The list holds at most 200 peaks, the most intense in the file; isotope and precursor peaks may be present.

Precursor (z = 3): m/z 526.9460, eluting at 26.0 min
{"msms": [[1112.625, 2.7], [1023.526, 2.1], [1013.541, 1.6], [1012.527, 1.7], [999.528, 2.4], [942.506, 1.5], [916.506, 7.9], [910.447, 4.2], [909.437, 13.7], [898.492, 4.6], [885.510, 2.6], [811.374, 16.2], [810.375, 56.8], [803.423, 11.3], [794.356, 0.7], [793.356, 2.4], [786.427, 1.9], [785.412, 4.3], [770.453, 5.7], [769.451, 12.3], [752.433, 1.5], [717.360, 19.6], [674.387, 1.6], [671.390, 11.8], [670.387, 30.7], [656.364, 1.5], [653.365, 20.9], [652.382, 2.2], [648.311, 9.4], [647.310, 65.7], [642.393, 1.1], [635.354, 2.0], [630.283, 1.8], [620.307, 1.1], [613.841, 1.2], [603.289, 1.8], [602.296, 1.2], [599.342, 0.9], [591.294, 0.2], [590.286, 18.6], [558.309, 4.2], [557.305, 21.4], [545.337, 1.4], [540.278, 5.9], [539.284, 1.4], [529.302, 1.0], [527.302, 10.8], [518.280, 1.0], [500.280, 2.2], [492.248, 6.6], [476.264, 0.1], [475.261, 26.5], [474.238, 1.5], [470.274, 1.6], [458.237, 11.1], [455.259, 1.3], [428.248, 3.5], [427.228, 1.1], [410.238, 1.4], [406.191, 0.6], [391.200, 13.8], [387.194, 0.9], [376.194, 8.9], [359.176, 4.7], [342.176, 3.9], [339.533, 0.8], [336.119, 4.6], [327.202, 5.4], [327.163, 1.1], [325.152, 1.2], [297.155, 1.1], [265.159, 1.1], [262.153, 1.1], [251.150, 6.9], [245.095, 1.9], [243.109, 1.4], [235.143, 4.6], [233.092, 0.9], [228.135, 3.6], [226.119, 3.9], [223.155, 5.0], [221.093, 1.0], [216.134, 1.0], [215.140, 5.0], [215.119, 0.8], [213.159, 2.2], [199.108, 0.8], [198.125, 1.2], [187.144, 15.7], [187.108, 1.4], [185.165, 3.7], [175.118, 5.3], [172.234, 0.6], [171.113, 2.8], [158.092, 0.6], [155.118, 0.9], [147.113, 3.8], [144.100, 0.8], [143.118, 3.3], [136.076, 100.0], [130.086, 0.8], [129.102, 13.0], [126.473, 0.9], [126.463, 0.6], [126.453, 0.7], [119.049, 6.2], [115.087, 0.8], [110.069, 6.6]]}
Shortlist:
  SKGNAVLVYGDVNSR - 98%
Modified residues: none
Elemental formula: C67H111N21O23
Calculated mass: 1577.8162 Da
Error: +0.0 ppm
Matched intensity: 69%
Cleavages seen: 12 of 14
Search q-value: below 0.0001
Protein match: Jacalin-type lectin domain-containing protein (SMACR_08157, A0A8S8ZDX3)
Residues: 208-222
Organism: Sordaria macrospora
Precursor neutral mass: 1577.816 Da
Residues whose order the peaks leave open: S1-K2, G3-N4
Fragment ions: 175.118 is y1 +R, 262.153 is y2 +S, 376.194 is y3 +N, 475.261 is y4 +V, 590.286 is y5 +D, 647.310 is y6 +G, 810.375 is y7 +Y, 909.437 is y8 +V, 216.134 is b2 +SK, 387.194 is b4 +GN, 458.237 is b5 +A, 557.305 is b6 +V, 670.387 is b7 +L, 769.451 is b8 +V, 158.092 is y1-NH3, 630.283 is y6-NH3, 793.356 is y7-NH3, 198.125 is b2-H2O, 199.108 is b2-NH3, 539.284 is b6-H2O, 540.278 is b6-NH3, 652.382 is b7-H2O, 653.365 is b7-NH3, 752.433 is b8-NH3, 642.393 is a7, 143.118 is int AV-CO, 171.113 is int AV, 185.165 is int VL-CO, 213.159 is int VL, 221.093 is int YG, 243.109 is int GNA, 336.119 is int YGD, 342.176 is int GNAV, 136.076 is Y immonium, 476.264 is y4 M+1, 558.309 is b6 M+1, 591.294 is y5 M+1, 648.311 is y6 M+1, 671.390 is b7 M+1, 770.453 is b8 M+1, 794.356 is y7-NH3 M+1, 811.374 is y7 M+1, 910.447 is y8 M+1

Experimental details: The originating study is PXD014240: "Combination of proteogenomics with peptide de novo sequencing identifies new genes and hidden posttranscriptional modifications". This one is from Sordaria macrospora. The sample: strain: R19027 (wild type); genotype: wild type; genome: PRJNA391581; material: mycelium; time: 7 days; medium: BMM liquid medium; method: trypsin digestion, pH 8. Cleavage enzyme: trypsin.